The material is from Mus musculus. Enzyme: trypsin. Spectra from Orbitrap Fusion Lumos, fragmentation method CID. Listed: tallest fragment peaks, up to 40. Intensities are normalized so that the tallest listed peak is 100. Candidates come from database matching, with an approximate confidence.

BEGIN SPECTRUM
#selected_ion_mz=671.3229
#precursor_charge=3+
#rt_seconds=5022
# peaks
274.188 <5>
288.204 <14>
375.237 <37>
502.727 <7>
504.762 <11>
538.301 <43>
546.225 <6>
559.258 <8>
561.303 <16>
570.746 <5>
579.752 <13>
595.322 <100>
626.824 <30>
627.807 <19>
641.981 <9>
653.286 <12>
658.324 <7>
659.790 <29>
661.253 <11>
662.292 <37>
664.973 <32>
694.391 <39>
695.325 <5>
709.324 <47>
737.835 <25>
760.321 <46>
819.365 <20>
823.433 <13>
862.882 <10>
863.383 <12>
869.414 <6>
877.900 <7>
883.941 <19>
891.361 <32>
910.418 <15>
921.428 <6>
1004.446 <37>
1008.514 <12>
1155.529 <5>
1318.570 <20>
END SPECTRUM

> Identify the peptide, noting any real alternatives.
VADEMDVMLGQEVGYSIR
Posterior probability: 99%
Alternatives: none

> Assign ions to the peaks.
- y2, 288.204
- y3, 375.237
- y9²⁺, 504.762
- y4, 538.301
- b5, 546.225
- y10²⁺, 561.303
- y5, 595.322
- y11²⁺, 626.824
- b6, 661.253
- y6, 694.391
- b7, 760.321
- y7, 823.433
- b8, 891.361
- y16²⁺, 921.428
- b9, 1004.446
- y9, 1008.514
- b12, 1318.570

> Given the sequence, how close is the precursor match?
The expected m/z is 671.3203, making the error +3.9 ppm.

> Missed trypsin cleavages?
None present.

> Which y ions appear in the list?
y2, y3, y4, y5, y6, y7, y9, y10, y11 and y16.